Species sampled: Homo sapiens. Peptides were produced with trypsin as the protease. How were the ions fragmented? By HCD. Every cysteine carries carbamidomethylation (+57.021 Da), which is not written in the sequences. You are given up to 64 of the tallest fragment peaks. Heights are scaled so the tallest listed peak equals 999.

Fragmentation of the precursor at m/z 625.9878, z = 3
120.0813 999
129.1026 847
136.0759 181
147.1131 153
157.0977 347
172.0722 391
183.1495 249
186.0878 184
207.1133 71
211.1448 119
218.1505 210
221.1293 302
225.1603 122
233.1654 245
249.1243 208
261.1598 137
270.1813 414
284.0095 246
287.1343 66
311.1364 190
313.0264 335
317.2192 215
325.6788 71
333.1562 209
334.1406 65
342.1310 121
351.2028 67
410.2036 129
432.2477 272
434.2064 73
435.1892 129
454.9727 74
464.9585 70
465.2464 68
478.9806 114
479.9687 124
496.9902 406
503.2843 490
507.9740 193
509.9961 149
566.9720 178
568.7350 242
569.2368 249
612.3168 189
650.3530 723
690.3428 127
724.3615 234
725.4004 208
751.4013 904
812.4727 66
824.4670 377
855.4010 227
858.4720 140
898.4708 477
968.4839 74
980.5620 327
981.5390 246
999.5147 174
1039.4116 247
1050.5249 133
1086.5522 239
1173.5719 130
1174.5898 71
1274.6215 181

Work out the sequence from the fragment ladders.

The neutral mass is 1874.942 Da for the 3+ precursor at m/z 625.9878.

For the y series, read from the C-terminus and start from water plus a proton (19.018):
y1 147.1131: +128.0953 = K
y2 218.1505: +71.0374 = A
y3 317.2192: +99.0687 = V
y4 432.2477: +115.0285 = D
y5 503.2843: +71.0366 = A
y6 650.3530: +147.0687 = F
y7 751.4013: +101.0483 = T
y8 898.4708: +147.0695 = F
y9 999.5147: +101.0439 = T
y10 1086.5522: +87.0375 = S
y11 1173.5719: +87.0197 = S
y12 1274.6215: +101.0496 = T
Mass difference, last y ion to MH+: 601.33 = a gap, not read here

b series read N-terminus first; origin at a proton (1.007):
b? 157.0977: +156.0904 = possibly R, or G + V
b? 270.1813: +113.0836 = L/I

From b 270.1813, y 1274.6215 and the neutral mass: 332.15 = a gap, not read here

Combined: [156.0904]L[332.15]TSSTFTFADVAK. These steps give only the mass of each gap. L stands for leucine or isoleucine, which have the same mass.

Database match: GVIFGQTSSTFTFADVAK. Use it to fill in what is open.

GV weighs 156.090, for the gap of 156.0904.
FGQ weighs 332.148, for the gap of 332.15.
Peptide mass: 1874.941 Da (calculated).

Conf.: very high
Ion assignments: 120.0813 -> immonium F | 751.4013 -> y7 | 129.1026 -> a2 | 650.3530 -> y6 | 503.2843 -> y5 | 898.4708 -> y8 | 270.1813 -> b3 | 157.0977 -> b2 | 221.1293 -> internal-TF-CO | 432.2477 -> y4 | 233.1654 -> internal-IF-CO | 1086.5522 -> y10 | 317.2192 -> y3 | 218.1505 -> y2 | 333.1562 -> internal-FGQ | 249.1243 -> internal-TF | 186.0878 -> internal-GQ | 1274.6215 -> y12 | 999.5147 -> y9 | 147.1131 -> y1 | 261.1598 -> internal-IF | 1173.5719 -> y11 | 435.1892 -> internal-TFAD | 434.2064 -> internal-FGQT | 325.6788 -> y6++ | 287.1343 -> internal-GQT | 334.1406 -> internal-FAD